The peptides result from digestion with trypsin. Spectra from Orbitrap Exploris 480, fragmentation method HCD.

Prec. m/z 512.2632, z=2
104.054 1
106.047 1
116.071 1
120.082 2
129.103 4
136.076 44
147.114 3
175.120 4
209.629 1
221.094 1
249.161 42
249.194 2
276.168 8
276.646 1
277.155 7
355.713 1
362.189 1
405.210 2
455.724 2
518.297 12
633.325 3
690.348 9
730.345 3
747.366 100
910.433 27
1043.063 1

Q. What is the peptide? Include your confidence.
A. LYGGDLETR
Match confidence: 0.99

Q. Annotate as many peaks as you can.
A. 747.366 -> y7; 136.076 -> immonium Y; 249.161 -> a2; 910.433 -> y8; 518.297 -> y4; 690.348 -> y6; 276.168 -> y2; 277.155 -> b2; 175.120 -> y1; 633.325 -> y5; 730.345 -> b7-H2O; 405.210 -> y3; 455.724 -> y8^2; 221.094 -> internal YG

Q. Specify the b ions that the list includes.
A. b2.

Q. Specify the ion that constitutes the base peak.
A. The peak at m/z 747.366 comes from y7, that is, the last 7 residues (GGDLETR), charge 1+.

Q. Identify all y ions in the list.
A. y1, y2, y3, y4, y5, y6, y7 and y8.

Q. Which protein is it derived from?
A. Alpha-glucan phosphorylase (C3Y92_19675, A0A4P6HPV6, Solidesulfovibrio carbinolicus), residues 239 to 247.